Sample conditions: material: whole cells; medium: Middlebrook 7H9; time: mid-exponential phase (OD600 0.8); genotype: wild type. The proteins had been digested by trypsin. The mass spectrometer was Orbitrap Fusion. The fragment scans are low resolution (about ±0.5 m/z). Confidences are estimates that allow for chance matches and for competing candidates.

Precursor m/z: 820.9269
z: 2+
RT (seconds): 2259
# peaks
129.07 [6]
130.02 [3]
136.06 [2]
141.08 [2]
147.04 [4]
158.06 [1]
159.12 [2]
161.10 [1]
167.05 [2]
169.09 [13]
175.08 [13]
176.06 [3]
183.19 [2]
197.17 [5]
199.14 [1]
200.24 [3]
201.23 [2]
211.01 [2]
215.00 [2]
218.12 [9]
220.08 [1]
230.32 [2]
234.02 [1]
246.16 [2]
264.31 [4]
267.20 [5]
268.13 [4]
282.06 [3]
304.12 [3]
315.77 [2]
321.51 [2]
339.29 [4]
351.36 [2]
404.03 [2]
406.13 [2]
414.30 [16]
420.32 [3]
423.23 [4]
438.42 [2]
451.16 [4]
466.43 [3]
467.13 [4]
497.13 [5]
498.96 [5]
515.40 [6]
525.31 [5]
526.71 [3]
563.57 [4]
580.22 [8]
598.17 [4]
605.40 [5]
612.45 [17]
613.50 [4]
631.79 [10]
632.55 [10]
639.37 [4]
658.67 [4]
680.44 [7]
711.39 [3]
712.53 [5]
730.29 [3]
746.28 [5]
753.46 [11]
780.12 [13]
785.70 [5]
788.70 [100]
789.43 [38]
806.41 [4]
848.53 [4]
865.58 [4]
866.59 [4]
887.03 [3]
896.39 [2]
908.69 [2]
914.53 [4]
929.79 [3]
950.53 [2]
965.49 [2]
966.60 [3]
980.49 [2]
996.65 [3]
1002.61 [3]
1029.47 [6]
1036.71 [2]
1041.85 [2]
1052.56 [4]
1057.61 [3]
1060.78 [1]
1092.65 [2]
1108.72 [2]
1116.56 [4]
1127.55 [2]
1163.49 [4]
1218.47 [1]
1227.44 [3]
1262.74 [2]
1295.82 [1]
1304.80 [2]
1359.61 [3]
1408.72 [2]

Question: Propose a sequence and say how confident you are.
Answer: APLGWNM(+15.99)KDPTPVAK, confident

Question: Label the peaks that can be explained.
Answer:
- y1, 147.04
- y2, 218.12
- y4, 414.30
- y5, 515.40
- y6, 612.45
- y9, 1002.61
- y10, 1116.56
- y12, 1359.61
- y12++, 680.44
- b2, 169.09
- b4, 339.29
- b5, 525.31
- b6, 639.37
- b8, 914.53
- b9, 1029.47
- y1-H2O, 129.07
- y2-H2O, 200.24
- b3-H2O, 264.31
- b8-H2O, 896.39
- a2, 141.08
- imm. W, 159.12
- y6 isotope, 613.50

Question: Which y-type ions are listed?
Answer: y1, y2, y4, y5, y6, y9, y10 and y12.